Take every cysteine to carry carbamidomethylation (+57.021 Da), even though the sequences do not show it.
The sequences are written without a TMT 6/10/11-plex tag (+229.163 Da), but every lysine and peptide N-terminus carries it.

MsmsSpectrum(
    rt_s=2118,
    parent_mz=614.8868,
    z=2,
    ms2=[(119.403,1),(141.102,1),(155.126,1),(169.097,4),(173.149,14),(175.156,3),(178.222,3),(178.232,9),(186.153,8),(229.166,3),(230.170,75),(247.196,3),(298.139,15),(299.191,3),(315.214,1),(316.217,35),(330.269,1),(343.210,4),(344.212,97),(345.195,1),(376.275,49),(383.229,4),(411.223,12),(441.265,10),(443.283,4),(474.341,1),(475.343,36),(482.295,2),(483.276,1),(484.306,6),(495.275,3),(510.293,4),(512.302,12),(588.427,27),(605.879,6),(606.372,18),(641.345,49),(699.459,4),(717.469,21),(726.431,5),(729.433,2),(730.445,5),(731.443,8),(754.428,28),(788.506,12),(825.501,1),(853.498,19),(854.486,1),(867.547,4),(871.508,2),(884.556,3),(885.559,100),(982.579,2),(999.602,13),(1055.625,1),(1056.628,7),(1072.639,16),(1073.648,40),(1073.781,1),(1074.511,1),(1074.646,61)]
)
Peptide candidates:
1) NPAEIVK	99%
Modifications: only the fixed ones | Theoretical neutral mass: 1227.7593 Da | Precursor error: -0.2 ppm | Backbone bonds with an ion: 6 of 6 | Neutral mass: 1227.759 Da | Order taken from the database: none
Fragment matches: 376.28 -> y1, 475.34 -> y2, 588.43 -> y3, 717.47 -> y4, 788.51 -> y5, 885.56 -> y6, 443.28 -> y6++, 344.21 -> b1, 441.27 -> b2, 512.30 -> b3, 641.35 -> b4, 754.43 -> b5, 853.50 -> b6, 699.46 -> y4-H2O, 867.55 -> y6-H2O, 495.28 -> b3-NH3, 316.22 -> a1, 484.31 -> a3, 726.43 -> a5, 825.50 -> a6, 605.88 -> p-H2O++, 606.37 -> p-NH3++, 141.10 -> PA-CO internal, 169.10 -> PA internal, 298.14 -> PAE internal, 411.22 -> PAEI internal, 510.29 -> PAEIV internal, 230.17 -> whole tag

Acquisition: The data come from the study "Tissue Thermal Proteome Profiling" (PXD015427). Sample organism: Rattus norvegicus. Proteins were digested with trypsin. Run on Q Exactive, fragmented with HCD.